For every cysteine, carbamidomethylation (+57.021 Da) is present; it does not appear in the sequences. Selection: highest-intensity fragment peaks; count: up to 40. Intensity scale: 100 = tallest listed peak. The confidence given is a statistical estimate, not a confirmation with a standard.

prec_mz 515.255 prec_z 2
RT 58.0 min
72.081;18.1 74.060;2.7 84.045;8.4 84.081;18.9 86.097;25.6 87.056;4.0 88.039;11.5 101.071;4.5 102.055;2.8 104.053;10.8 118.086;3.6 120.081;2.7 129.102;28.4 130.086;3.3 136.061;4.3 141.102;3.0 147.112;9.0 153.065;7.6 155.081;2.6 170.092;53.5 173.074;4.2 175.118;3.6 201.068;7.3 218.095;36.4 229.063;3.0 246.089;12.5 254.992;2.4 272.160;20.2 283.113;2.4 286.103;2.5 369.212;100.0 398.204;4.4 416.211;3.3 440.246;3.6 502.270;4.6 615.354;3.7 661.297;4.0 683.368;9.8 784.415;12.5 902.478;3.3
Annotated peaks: 118.086: y1 +V, 272.160: y3 +PG, 369.212: y4 +P, 440.246: y5 +A, 683.368: y7 +DK, 784.415: y8 +T, 246.089: b2 +NM, 661.297: b6, 229.063: b2-NH3, 87.056: a1, 218.095: a2, 155.081: internal-PG, 416.211: internal-TDKA, 72.081: immonium V, 74.060: immonium T, 84.081: immonium K-NH3, 88.039: immonium D, 104.053: immonium M
Shortlist:
* NMTDKAPPGV (very high, 99%)
Molecular formula: C43H72N12O15S
Intensity explained: 59%
Bonds covered: 6 of 9
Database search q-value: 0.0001
Order not fixed by the main ion series: N1-M2, D4-K5, P8-G9

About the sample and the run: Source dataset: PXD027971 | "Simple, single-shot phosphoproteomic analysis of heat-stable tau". The study covers Macaca mulatta and Rattus norvegicus. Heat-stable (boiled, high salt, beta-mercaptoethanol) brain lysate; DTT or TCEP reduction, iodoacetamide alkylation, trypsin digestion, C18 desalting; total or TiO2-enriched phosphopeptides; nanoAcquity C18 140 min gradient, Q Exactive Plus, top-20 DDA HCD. Sample details: material: dorsolateral prefrontal cortex; time: 7 years of age; age group: young; extract: heat-stable fraction, total lysate (unenriched). The proteins had been digested by trypsin.